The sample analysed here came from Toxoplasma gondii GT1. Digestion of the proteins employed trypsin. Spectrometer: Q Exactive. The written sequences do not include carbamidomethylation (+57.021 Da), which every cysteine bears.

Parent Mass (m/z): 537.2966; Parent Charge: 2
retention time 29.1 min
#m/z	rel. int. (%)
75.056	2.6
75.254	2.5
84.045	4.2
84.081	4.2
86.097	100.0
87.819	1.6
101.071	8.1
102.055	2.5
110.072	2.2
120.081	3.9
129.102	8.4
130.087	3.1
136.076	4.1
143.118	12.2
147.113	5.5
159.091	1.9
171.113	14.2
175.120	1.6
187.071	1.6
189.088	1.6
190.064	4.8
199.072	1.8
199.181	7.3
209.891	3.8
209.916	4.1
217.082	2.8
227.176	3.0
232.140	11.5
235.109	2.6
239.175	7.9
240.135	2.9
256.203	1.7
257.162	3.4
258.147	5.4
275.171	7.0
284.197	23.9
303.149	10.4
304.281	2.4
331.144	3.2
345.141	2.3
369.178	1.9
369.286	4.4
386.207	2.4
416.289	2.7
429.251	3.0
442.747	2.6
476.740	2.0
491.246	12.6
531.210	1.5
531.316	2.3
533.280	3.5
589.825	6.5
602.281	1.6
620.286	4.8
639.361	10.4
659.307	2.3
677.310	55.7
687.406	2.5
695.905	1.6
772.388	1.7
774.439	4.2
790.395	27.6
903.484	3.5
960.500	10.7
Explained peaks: y1+ +K (147.11); y2+ +Q (275.17); y4+ +SE (491.25); y5+ +E (620.29); y6+ +G (677.31); y7+ +L (790.40); y8+ +L (903.48); y9+ +G (960.50); b2+ +LG (171.11); b3+ +L (284.20); y1-H2O+ (129.10); y1-NH3+ (130.09); y2-H2O+ (257.16); y2-NH3+ (258.15); y3-H2O+ (386.21); y5-H2O+ (602.28); y7-H2O+ (772.39); a2+ (143.12); a3+ (256.20); internal GE (187.07); internal ES-CO (189.09); internal ES-H2O (199.07); internal LL-CO (199.18); internal ES (217.08); internal LL (227.18); internal SEQ (345.14); imm E-H2O (84.05); imm K-NH3 (84.08); imm L/I (86.10); imm Q (101.07); imm E (102.06)
Possible sequences:
1. LGLLGESEQK, probability 0.99
PTMs: none; Chemical formula: C46H80N12O17; Theoretical neutral mass: 1072.5764 Da; Matched intensity: 73%; Bond coverage: 8 of 9; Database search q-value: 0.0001; Protein match: Ribosomal protein RPS9 (TGGT1_248480, A0A125YWF5); Taxon: Toxoplasma gondii; Residues the ladder does not order: S7-E8